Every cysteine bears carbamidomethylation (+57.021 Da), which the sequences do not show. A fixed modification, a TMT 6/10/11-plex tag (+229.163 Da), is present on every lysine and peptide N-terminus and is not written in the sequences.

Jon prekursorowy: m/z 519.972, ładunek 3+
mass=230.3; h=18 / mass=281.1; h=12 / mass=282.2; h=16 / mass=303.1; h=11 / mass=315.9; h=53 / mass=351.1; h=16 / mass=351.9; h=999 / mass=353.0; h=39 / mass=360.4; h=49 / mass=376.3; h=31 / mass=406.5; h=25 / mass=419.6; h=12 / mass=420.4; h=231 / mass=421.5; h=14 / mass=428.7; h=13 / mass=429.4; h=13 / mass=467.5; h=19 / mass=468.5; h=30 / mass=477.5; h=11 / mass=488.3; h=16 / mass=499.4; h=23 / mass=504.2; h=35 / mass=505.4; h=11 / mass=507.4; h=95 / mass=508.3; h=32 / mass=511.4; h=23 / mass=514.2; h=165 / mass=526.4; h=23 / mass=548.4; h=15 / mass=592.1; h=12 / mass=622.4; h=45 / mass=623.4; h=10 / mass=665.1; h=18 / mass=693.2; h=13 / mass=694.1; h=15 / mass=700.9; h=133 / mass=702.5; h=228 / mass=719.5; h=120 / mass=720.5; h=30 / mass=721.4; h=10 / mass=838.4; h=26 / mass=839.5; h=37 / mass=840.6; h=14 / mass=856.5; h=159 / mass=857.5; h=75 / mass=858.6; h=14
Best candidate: KDHPDMK
Confidence in the match: almost certain, 99%
Modified residues: only the fixed ones | Chemical formula: C60[13C]12H119N14[15N]3O18S | Monoisotopic mass: 1556.8953 Da | Explained intensity: 76% | Bond coverage: 5 of 6 | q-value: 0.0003 | Organism: Paratrimastix pyriformis | Order not fixed by the main ion series: K1-D2
Fragment matches:
mass=230.3; h=18; annotation=n/a / mass=281.1; h=12; annotation=n/a / mass=282.2; h=16; annotation=n/a / mass=303.1; h=11; annotation=n/a / mass=315.9; h=53; annotation=n/a / mass=351.1; h=16; annotation=n/a / mass=351.9; h=999; annotation=b2++ / mass=353.0; h=39; annotation=n/a / mass=360.4; h=49; annotation=y4++ / mass=376.3; h=31; annotation=y1 / mass=406.5; h=25; annotation=n/a / mass=419.6; h=12; annotation=n/a / mass=420.4; h=231; annotation=b3++ or y5-NH3++ / mass=421.5; h=14; annotation=n/a / mass=428.7; h=13; annotation=n/a / mass=429.4; h=13; annotation=n/a / mass=467.5; h=19; annotation=n/a / mass=468.5; h=30; annotation=n/a / mass=477.5; h=11; annotation=n/a / mass=488.3; h=16; annotation=n/a / mass=499.4; h=23; annotation=n/a / mass=504.2; h=35; annotation=n/a / mass=505.4; h=11; annotation=n/a / mass=507.4; h=95; annotation=y2 / mass=508.3; h=32; annotation=y2 M+1 / mass=511.4; h=23; annotation=n/a / mass=514.2; h=165; annotation=precursor-H2O+++ / mass=526.4; h=23; annotation=b5++ / mass=548.4; h=15; annotation=n/a / mass=592.1; h=12; annotation=n/a / mass=622.4; h=45; annotation=y3 / mass=623.4; h=10; annotation=y3 M+1 / mass=665.1; h=18; annotation=n/a / mass=693.2; h=13; annotation=n/a / mass=694.1; h=15; annotation=n/a / mass=700.9; h=133; annotation=n/a / mass=702.5; h=228; annotation=b2 / mass=719.5; h=120; annotation=y4 / mass=720.5; h=30; annotation=y4 M+1 / mass=721.4; h=10; annotation=n/a / mass=838.4; h=26; annotation=n/a / mass=839.5; h=37; annotation=n/a / mass=840.6; h=14; annotation=n/a / mass=856.5; h=159; annotation=y5 / mass=857.5; h=75; annotation=y5 M+1 / mass=858.6; h=14; annotation=n/a

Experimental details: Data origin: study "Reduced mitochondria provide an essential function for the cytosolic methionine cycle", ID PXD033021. Sample organism: Paratrimastix pyriformis. The protease used was trypsin. The peptide ions were fragmented by CID; the mass spectrometer was Orbitrap Fusion. Expect fragment mass errors of up to 0.5 m/z.